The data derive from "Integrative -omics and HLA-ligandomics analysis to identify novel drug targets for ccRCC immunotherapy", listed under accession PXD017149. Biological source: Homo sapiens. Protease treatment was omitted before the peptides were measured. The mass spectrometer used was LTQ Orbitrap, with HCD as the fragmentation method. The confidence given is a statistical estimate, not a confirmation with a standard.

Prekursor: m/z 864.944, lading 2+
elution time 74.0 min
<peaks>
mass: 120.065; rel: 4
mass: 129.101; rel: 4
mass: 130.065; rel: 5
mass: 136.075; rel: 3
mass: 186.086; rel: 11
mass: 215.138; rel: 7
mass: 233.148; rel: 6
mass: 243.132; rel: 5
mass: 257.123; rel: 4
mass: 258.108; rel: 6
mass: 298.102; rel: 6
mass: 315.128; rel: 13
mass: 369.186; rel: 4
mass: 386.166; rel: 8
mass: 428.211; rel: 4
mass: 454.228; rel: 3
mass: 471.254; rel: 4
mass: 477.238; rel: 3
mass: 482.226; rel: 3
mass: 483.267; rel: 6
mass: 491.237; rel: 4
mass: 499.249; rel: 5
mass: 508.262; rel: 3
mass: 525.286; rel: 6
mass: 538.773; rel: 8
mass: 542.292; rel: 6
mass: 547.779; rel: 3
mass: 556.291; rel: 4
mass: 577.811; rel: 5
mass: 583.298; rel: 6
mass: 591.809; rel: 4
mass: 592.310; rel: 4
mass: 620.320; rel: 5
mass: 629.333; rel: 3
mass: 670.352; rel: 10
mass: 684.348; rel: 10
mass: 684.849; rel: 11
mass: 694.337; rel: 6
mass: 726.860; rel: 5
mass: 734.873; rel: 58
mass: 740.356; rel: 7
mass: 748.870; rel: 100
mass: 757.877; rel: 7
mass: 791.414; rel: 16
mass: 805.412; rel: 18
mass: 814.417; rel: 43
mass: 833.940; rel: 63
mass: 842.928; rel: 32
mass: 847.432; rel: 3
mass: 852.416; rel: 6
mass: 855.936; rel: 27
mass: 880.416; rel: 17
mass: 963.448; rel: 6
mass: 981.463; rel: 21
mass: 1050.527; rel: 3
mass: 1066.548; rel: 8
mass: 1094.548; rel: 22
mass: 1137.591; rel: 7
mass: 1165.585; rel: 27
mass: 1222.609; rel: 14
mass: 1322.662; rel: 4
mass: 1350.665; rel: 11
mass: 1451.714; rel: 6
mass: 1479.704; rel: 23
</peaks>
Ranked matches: {"(pyro)-QTRRWWTLAGQEIT": 0.99}
Modifications: cyclisation to pyroglutamate on the N-terminus; Intensity explained: 56%; Protein's organism: Homo sapiens; Measured neutral mass: 1727.873 Da; Residues whose order the peaks leave open: Q1-R3, W5-L8
Assignments:
ion	m/z
b12^2	748.870
prec-H2O^2	855.936
b9-NH3	1165.585
b12-NH3	1479.704
b8-NH3	1094.548
b7-NH3	981.463
b13^2	805.412
b6-NH3	880.416
b10-NH3	1222.609
GQE internal	315.128
b11-NH3	1350.665
b11^2+i	684.849
GQ internal	186.086
b11^2	684.348
AGQE internal	386.166
y2-H2O	215.138
b12-NH3^2	740.356
b5-NH3	694.337
y2	233.148
b4	525.286
QE internal	258.108
b9-NH3^2	583.298
b10^2	620.320
EI internal	243.132
AGQ internal	257.123
b3	369.186
b7-NH3^2	491.237
y1	120.065
b8^2	556.291
b9^2+i	592.310
b9^2	591.809
GQEI internal	428.211
b8-NH3^2	547.779
b4-NH3	508.262